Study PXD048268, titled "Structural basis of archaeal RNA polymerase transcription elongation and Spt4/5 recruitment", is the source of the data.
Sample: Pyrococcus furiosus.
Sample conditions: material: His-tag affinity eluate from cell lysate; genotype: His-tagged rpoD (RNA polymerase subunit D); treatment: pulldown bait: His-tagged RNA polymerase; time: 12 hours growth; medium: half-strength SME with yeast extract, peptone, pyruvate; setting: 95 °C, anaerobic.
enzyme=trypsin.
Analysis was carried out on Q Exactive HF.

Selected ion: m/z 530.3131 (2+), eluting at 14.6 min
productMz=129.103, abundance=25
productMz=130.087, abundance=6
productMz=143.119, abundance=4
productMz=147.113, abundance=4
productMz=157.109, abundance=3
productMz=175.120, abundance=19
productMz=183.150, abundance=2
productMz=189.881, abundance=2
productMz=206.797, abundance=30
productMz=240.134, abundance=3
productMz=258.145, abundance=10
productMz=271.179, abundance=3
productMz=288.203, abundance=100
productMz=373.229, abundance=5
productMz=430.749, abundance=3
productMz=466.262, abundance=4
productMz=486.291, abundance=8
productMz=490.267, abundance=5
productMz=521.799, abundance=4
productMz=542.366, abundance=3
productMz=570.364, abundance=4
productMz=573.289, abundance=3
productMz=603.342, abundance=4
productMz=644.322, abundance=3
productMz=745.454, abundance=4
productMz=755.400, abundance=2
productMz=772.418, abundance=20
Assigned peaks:
* 175.120 = y1
* 288.203 = y2
* 745.454 = y7
* 373.229 = y7++
* 258.145 = b2
* 772.418 = b8
* 157.109 = y1-H2O
* 271.179 = y2-NH3
* 240.134 = b2-H2O
* 755.400 = b8-NH3
* 521.799 = precursor-NH3++
Call: EKGLSSAVIR
Match confidence: 90%
PTMs: none
Formula: C45H82N14O15
Matched intensity: 61%
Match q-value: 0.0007
Precursor neutral mass: 1058.612 Da
Residues the ladder does not order: E1-K2, L4-V8